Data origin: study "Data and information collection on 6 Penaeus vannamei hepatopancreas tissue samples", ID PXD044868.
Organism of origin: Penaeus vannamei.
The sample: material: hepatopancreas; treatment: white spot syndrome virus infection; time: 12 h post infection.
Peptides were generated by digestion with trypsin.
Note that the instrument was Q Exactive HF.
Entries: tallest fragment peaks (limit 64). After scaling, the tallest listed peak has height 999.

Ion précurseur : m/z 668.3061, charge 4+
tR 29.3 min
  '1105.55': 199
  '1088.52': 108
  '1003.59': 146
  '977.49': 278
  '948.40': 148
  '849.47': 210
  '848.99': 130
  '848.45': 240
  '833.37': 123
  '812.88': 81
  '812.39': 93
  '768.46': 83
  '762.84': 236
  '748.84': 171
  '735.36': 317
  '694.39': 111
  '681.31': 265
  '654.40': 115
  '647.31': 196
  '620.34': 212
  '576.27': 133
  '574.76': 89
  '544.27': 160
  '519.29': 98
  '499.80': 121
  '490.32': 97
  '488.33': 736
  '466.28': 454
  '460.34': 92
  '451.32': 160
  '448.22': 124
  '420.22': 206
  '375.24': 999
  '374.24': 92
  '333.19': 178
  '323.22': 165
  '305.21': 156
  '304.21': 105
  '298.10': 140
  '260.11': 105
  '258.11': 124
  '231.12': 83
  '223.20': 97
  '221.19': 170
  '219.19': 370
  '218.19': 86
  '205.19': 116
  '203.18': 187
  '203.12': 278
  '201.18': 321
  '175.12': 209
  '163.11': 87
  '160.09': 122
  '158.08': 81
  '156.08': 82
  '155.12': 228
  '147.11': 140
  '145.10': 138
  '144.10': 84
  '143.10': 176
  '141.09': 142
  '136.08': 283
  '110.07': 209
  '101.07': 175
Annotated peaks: y1 at 175.12, y3 at 333.19, y4 at 448.22, y5 at 576.27, y6 at 647.31, y8 at 833.37, y9 at 948.40, b7^2 at 574.76, b10^2 at 681.31, b11^2 at 762.84, b12^2 at 812.39, imm Q at 101.07, imm H at 110.07, imm Y at 136.08
Peptide call: [iTRAQ8plex]-C[Carbamidomethyl]HMVSNDVGGYVVDGEAQDTGR [99%]
Theoretical neutral mass: 2669.2117 Da | Error: -6.1 ppm | Backbone bonds with an ion: 11 of 21 | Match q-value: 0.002